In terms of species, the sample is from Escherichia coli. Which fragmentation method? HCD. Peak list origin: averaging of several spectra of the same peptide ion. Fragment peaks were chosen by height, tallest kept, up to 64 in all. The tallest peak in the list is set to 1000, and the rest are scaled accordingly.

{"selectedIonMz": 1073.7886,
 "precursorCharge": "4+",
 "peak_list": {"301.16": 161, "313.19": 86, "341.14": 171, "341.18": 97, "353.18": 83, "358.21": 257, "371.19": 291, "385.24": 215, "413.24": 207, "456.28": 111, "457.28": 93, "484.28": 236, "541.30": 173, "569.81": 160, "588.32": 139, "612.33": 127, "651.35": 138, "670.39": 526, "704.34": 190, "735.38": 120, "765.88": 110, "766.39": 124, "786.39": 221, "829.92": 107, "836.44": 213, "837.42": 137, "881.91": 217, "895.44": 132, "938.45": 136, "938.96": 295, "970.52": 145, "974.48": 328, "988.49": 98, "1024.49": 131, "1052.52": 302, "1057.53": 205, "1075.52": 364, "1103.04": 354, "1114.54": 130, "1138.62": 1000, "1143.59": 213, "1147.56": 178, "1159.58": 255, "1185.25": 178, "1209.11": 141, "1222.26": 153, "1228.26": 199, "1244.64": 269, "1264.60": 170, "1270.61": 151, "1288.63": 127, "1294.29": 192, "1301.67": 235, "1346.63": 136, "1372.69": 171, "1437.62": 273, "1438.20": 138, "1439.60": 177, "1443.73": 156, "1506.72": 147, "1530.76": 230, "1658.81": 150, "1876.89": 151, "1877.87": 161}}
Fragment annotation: 313.19 -> int LAQ, 341.18 -> y(3)-NH3, 358.21 -> y(3), 371.19 -> int ADLA, 385.24 -> a(4), 413.24 -> b(4), 456.28 -> a(5), 457.28 -> y(4), 484.28 -> b(5), 588.32 -> y(5), 612.33 -> b(6), 735.38 -> y(6), 765.88 -> y(14)(2+), 766.39 -> y(14)(2+) 13C, 829.92 -> y(15)(2+), 836.44 -> y(7), 881.91 -> b(17)(2+), 895.44 -> y(16)(2+), 938.45 -> b(18)(2+), 938.96 -> y(17)(2+), 974.48 -> y(18)(2+), 1052.52 -> y(20)(2+), 1103.04 -> y(21)(2+), 1143.59 -> y(10), 1159.58 -> y(22)(2+), 1209.11 -> y(23)(2+), 1244.64 -> y(11), 1372.69 -> y(12), 1443.73 -> y(13), 1530.76 -> y(14), 1658.81 -> y(15), 1876.89 -> y(17), 1877.87 -> y(17) 13C
Top candidate: LADLAQQLDAELHGDGDIVITGVASMQSAQTGHITFMVNPK
Certainty: 99%
Modified residues: none; Formula: C185H299N51O62S2; Monoisotopic mass: 4291.1253 Da; Cleavages seen: 22 of 40; Protein match: UDP-3-O-(3-hydroxymyristoyl)glucosamine N-acyltransferase (lpxD, P21645); Protein positions: 6-46